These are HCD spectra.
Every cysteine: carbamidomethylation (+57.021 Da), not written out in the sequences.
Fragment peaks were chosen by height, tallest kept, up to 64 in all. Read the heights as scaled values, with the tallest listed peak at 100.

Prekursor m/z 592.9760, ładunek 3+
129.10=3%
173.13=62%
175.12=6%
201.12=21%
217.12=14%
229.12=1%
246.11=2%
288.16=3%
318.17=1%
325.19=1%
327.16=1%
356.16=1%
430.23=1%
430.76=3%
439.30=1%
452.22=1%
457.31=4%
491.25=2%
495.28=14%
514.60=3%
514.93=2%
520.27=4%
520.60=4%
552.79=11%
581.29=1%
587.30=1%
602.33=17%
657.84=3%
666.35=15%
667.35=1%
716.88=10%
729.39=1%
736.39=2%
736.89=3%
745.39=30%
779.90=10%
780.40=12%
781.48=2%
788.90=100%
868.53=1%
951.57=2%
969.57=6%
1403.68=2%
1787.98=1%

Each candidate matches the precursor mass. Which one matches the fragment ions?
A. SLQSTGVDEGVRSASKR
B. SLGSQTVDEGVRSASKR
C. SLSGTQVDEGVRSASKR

The peptide is SLSGTQVDEGVRSASKR (C).

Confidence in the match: firm
Fragment ions: y15++ 788.90; a2 173.13; y14++ 745.39; b2 201.12; y11++ 602.33; y12++ 666.35; y9++ 495.28; y15-NH3++ 780.40; y10++ 552.79; y15-H2O++ 779.90; y13++ 716.88; y1 175.12; y8++ 430.76; y12-NH3++ 657.84; b3 288.16; internal SGT 246.11; precursor-NH3+++ 587.30